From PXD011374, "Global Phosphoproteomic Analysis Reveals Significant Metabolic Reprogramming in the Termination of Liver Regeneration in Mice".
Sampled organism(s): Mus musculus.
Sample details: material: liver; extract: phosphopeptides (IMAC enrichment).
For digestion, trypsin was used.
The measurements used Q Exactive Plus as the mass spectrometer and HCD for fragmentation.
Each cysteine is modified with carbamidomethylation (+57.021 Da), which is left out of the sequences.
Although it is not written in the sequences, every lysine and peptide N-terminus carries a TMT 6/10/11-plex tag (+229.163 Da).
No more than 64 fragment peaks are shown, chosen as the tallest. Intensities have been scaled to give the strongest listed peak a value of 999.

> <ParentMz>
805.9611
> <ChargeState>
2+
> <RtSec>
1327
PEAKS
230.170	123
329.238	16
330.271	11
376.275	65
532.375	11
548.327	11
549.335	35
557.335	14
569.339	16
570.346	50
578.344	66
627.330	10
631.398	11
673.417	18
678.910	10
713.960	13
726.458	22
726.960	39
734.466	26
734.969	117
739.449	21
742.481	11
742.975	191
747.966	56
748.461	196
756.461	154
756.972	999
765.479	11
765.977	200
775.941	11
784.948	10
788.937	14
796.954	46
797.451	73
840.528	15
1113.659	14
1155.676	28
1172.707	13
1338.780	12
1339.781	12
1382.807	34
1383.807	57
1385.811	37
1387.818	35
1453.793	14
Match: VTSRT(+79.97)PQRK (confidence 0.98)
PTMs: phosphorylation on T5 | Precursor mass error: +0.3 ppm | Matched intensity: 52% | Bonds covered: 4 of 8 | From protein: Serine/arginine repetitive matrix protein 2 (Srrm2, Q8BTI8) | Protein positions: 915-923 | Organism: Mus musculus | Neutral mass: 1609.908 Da | Order not fixed by the main ion series: T2-R4, T5-Q7
Peaks accounted for:
mz,ion
376.275,y_1
532.375,y_2
329.238,b_1
673.417,b_4
840.528,y_5-H3PO4
756.461,b_5-H3PO4
569.339,b_8-H3PO4++
756.972,parent-H3PO4++
796.954,parent-H2O++
797.451,parent-NH3++
230.170,cleaved tag